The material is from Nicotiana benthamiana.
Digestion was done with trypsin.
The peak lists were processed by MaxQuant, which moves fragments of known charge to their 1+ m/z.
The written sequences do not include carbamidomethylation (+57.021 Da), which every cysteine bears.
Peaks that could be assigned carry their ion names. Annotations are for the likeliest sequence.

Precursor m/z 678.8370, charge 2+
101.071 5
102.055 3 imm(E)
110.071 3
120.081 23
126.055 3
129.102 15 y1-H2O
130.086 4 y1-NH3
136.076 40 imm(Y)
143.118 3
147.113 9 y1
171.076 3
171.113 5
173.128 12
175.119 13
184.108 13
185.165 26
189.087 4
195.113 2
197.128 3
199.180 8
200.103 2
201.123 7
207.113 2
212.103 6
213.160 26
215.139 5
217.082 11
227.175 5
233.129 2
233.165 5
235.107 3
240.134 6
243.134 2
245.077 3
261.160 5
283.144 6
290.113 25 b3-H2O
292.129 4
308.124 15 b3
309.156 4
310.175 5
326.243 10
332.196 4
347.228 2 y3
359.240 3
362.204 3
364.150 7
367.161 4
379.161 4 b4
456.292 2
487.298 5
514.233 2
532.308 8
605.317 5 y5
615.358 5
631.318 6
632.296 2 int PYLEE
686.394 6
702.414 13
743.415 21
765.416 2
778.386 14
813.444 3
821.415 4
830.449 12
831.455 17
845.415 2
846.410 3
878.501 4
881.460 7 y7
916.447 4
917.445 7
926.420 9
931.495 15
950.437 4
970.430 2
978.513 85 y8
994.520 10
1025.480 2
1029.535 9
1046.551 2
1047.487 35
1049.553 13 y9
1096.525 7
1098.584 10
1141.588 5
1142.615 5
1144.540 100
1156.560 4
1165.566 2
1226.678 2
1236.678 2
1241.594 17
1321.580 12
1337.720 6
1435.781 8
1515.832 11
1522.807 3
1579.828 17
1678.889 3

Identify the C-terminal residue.
K (lysine).

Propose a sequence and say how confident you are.
GSYAPYLEESLK 0.99

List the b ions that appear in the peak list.
b3 and b4.

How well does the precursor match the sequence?
With a calculated m/z of 678.8377, the error comes to -1.1 ppm.